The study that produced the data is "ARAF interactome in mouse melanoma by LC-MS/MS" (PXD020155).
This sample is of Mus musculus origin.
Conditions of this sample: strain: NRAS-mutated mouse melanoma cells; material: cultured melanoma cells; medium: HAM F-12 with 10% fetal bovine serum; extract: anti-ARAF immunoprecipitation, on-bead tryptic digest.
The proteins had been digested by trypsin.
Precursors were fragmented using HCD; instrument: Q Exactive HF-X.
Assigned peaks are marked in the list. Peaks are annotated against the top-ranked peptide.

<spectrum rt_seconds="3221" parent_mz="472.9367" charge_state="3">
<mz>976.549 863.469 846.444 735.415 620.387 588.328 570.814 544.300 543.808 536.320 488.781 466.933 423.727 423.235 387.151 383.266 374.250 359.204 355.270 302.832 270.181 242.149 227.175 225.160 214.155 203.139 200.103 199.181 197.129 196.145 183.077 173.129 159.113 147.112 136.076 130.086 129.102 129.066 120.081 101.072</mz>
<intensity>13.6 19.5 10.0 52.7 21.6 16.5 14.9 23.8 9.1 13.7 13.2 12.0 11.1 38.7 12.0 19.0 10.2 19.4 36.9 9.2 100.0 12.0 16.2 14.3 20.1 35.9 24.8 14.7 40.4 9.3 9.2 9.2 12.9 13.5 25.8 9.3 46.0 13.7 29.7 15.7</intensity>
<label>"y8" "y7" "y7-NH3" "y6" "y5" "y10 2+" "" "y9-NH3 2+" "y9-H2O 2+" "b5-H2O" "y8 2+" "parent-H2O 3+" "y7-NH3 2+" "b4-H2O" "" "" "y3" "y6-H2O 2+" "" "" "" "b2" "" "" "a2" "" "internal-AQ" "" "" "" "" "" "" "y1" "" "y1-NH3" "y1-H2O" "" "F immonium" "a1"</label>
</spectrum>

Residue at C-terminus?
Lysine, K.

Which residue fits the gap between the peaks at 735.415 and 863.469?
The distance between the peaks is 128.054, which fits the residue mass of glutamine (Q), 128.059.

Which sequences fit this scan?
QIAQLQDFVRAK
Certainty: near certain

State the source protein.
Syntaxin-5 (Stx5, Q8K1E0), residues 149 to 160 (other genes whose proteins hold it: 1).